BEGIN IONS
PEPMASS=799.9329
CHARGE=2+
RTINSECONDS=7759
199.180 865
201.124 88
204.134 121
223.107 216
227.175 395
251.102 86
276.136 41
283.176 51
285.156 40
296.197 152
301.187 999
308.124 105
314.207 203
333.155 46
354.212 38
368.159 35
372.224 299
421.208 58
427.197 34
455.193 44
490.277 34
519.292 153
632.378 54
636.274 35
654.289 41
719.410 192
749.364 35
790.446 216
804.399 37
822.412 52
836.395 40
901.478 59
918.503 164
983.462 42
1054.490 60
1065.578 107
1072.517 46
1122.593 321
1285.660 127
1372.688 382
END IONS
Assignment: IISYGFQASLFAPGK
Probability: 0.99
Lower-ranked matches: none close
Mods: none; Calculated monoisotopic mass: 1597.8504 Da; Precursor error: +0.5 ppm; Share of listed intensity explained: 92%; Backbone bonds with an ion: 12 of 14; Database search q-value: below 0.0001; Protein: Porin (aq_1862, O67714); Residues: 80-94; Taxon: Aquifex aeolicus; Precursor neutral mass: 1597.851 Da
Marked peaks: 204.134 -> y2 +GK | 301.187 -> y3 +P | 372.224 -> y4 +A | 519.292 -> y5 +F | 632.378 -> y6 +L | 719.410 -> y7 +S | 790.446 -> y8 +A | 918.503 -> y9 +Q | 1065.578 -> y10 +F | 1122.593 -> y11 +G | 1285.660 -> y12 +Y | 1372.688 -> y13 +S | 227.175 -> b2 +II | 314.207 -> b3 +S | 283.176 -> y3-18 | 354.212 -> y4-18 | 901.478 -> y9-17 | 296.197 -> b3-18 | 199.180 -> a2 | 201.124 -> IS internal | 223.107 -> SY-28 internal | 251.102 -> SY internal | 276.136 -> FQ internal | 308.124 -> SYG internal | 333.155 -> GFQ internal | 368.159 -> YGF internal | 421.208 -> ISYG internal | 455.193 -> SYGF internal

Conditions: Sample species: Aquifex aeolicus. Shotgun proteomic profiling of the chemolithoautotrophic hyperthermophile Aquifex aeolicus grown on hydrogen, thiosulfate and CO2, to check which carbon fixation enzymes (reverse TCA cycle, putative Wood-Ljungdahl-like pathway) are produced. These two runs are duplicate total-protein extracts prepared with the S-Trap method; there is no experimental contrast. The sample: strain: VF5; material: cells; medium: SME mineral medium with H2/CO2 and thiosulfate; time: late exponential phase; extract: soluble fraction. The digest was prepared with trypsin. Instrument: Q Exactive; fragmentation: HCD.